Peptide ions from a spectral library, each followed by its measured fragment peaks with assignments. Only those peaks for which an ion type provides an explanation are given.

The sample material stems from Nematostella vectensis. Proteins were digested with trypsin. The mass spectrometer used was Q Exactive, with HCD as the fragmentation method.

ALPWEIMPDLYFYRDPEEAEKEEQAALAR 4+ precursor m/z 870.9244
<peaks>
> 243.134 (rel. int. 117) "int. EI"
> 256.144 (rel. int. 425) "int. PW-CO"
> 284.139 (rel. int. 633) "int. PW"
> 316.128 (rel. int. 151) "int. WE"
> 326.172 (rel. int. 36) "int. PDL"
> 359.240 (rel. int. 34) "y3"
> 413.182 (rel. int. 635) "int. PWE"
> 429.213 (rel. int. 121) "int. WEI"
> 430.277 (rel. int. 56) "y4"
> 501.314 (rel. int. 71) "y5"
> 508.278 (rel. int. 105) "y9²⁺"
> 526.266 (rel. int. 318) "int. LPWE"
> 597.300 (rel. int. 50) "b5"
> 608.320 (rel. int. 86) "y11²⁺"
> 657.307 (rel. int. 154) "int. PWEIM"
> 672.839 (rel. int. 70) "y12²⁺"
> 758.416 (rel. int. 198) "y7"
> 785.887 (rel. int. 460) "y14²⁺"
> 810.066 (rel. int. 202) "y20³⁺"
> 824.899 (rel. int. 429) "y27⁴⁺"
> 825.145 (rel. int. 999) "y27⁴⁺ M+1"
> 825.393 (rel. int. 866) "y27⁴⁺ M+2"
> 880.756 (rel. int. 766) "y22³⁺"
> 887.456 (rel. int. 287) "y8"
> 924.439 (rel. int. 461) "y23³⁺"
> 962.140 (rel. int. 210) "y24³⁺"
> 1002.983 (rel. int. 45) "y17²⁺"
> 1003.483 (rel. int. 61) "y17²⁺ M+1"
> 1005.153 (rel. int. 333) "y25³⁺"
> 1005.480 (rel. int. 718) "y25³⁺ M+1"
> 1015.552 (rel. int. 96) "y9"
> 1067.174 (rel. int. 96) "y26³⁺"
> 1067.506 (rel. int. 260) "y18-H2O²⁺"
> 1076.518 (rel. int. 73) "y18²⁺"
> 1077.019 (rel. int. 112) "y18²⁺ M+1"
> 1099.519 (rel. int. 58) "y27³⁺"
> 1144.595 (rel. int. 41) "y10"
> 1158.048 (rel. int. 88) "y19²⁺"
> 1214.587 (rel. int. 83) "y20²⁺"
> 1215.093 (rel. int. 163) "y20²⁺ M+1"
> 1320.629 (rel. int. 502) "y22²⁺"
> 1386.145 (rel. int. 106) "y23²⁺"
> 1442.708 (rel. int. 45) "y24²⁺"
> 1570.771 (rel. int. 55) "y14"
</peaks>
Confidence in the match: secure, 99%

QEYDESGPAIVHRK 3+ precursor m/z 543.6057
<peaks>
> 129.102 (rel. int. 220) "y1-H2O"
> 130.086 (rel. int. 44) "y1-NH3"
> 136.076 (rel. int. 999) "imm(Y)"
> 147.113 (rel. int. 52) "y1"
> 155.081 (rel. int. 55) "int. GP"
> 169.097 (rel. int. 78) "int. PA"
> 217.081 (rel. int. 47) "int. ES"
> 220.640 (rel. int. 42) "y3²⁺"
> 226.119 (rel. int. 59) "int. GPA"
> 230.113 (rel. int. 108) "a2"
> 240.098 (rel. int. 116) "b2-H2O"
> 241.082 (rel. int. 115) "b2-NH3"
> 245.077 (rel. int. 132) "int. DE"
> 251.102 (rel. int. 70) "int. YD-CO"
> 258.109 (rel. int. 97) "b2"
> 270.175 (rel. int. 80) "y4²⁺"
> 279.098 (rel. int. 228) "int. YD"
> 303.213 (rel. int. 98) "y2"
> 326.715 (rel. int. 77) "y5²⁺"
> 404.145 (rel. int. 43) "b3-NH3"
> 408.139 (rel. int. 55) "int. EYD"
> 410.762 (rel. int. 241) "y7²⁺"
> 439.271 (rel. int. 251) "y8²⁺"
> 440.273 (rel. int. 403) "y3"
> 482.788 (rel. int. 422) "y9²⁺"
> 518.189 (rel. int. 113) "b4-H2O"
> 519.178 (rel. int. 68) "b4-NH3"
> 537.602 (rel. int. 394) "prec-H2O³⁺"
> 538.298 (rel. int. 185) "y10-H2O²⁺"
> 539.342 (rel. int. 593) "y4"
> 547.309 (rel. int. 335) "y10²⁺"
> 595.818 (rel. int. 107) "y11-H2O²⁺"
> 604.822 (rel. int. 467) "y11²⁺"
> 647.231 (rel. int. 49) "b5-H2O"
> 652.425 (rel. int. 266) "y5"
> 677.348 (rel. int. 54) "y12-H2O²⁺"
> 686.354 (rel. int. 250) "y12²⁺"
> 723.461 (rel. int. 158) "y6"
> 741.860 (rel. int. 38) "b13²⁺"
> 791.284 (rel. int. 227) "b7-H2O"
> 820.512 (rel. int. 139) "y7"
> 877.531 (rel. int. 84) "y8"
> 959.374 (rel. int. 140) "b9-H2O"
> 964.566 (rel. int. 85) "y9"
</peaks>
Confidence in the match: secure, 99%